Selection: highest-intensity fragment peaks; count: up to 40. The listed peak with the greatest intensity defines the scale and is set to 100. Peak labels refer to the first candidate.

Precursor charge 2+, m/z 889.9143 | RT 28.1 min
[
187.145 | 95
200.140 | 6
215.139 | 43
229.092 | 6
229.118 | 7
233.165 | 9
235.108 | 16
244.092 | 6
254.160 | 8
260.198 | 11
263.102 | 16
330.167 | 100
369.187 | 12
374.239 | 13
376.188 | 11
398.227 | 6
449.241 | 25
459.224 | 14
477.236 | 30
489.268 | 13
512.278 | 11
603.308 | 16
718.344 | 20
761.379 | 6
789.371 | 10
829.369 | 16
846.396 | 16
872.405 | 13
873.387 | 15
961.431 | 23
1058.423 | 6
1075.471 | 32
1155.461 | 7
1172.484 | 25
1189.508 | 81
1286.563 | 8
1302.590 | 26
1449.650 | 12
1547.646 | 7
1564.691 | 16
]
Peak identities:
  260.198 y2+
  374.239 y3+
  489.268 y4+
  603.308 y5+
  718.344 y6+
  846.396 y7+
  961.431 y8+
  1075.471 y9+
  1189.508 y10+
  1302.590 y11+
  1449.650 y12+
  1564.691 y13+
  215.139 b2+
  330.167 b3+
  477.236 b4+
  829.369 y7-NH3+
  1172.484 y10-NH3+
  1547.646 y13-NH3+
  459.224 b4-H2O+
  187.145 a2+
  449.241 a4+
  229.092 internal NN
  229.118 internal LD
  235.108 internal DF-CO
  244.092 internal DQ
  263.102 internal DF
  376.188 internal LDF
Proposed peptide: TLDFINNDQDNDNLK (very strong)
Bonds covered: 12 of 14
Order not fixed by the main ion series: T1-L2, L14-K15

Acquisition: Sample details: organism: Plasmodium falciparum; strain: NF54; extract: streptavidin pull-down of biotinylated proteins; method: nanoLC-MS/MS Orbitrap Exploris 480 DDA positive mode. The digestion used trypsin. Fragmentation technique: HCD.